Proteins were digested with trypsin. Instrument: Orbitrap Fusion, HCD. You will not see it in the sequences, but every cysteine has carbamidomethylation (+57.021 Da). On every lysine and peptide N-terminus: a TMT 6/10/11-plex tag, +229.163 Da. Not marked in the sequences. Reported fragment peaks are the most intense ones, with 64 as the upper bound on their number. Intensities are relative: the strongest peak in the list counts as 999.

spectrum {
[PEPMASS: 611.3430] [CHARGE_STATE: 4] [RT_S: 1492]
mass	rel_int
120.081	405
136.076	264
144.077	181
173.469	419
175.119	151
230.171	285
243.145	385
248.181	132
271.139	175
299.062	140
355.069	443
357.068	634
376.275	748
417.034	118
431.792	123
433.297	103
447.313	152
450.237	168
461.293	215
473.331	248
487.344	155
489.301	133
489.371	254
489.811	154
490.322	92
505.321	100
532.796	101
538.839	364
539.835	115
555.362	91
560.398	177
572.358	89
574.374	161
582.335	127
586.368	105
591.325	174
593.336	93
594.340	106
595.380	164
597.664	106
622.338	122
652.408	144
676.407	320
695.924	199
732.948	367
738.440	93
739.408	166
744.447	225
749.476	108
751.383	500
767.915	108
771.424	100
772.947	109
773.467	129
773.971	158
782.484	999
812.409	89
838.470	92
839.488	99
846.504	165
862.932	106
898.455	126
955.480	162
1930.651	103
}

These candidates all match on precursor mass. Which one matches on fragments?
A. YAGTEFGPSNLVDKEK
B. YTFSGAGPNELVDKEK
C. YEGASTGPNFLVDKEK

The answer is A.

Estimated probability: 99%
Marked peaks:
120.08 imm. F
136.08 imm. Y
230.17 cleaved tag
376.28 y(1)+
431.79 y(3)++
489.30 y(4)++
505.32 y(2)+
538.84 y(5)++
572.36 int VDK
586.37 y(6)-H2O++
595.38 y(6)++
622.34 b(4)+
652.41 y(7)++
695.92 y(8)++
744.45 y(9)++
751.38 b(5)+
772.95 y(10)++
846.50 y(11)++
898.46 b(6)+
955.48 b(7)+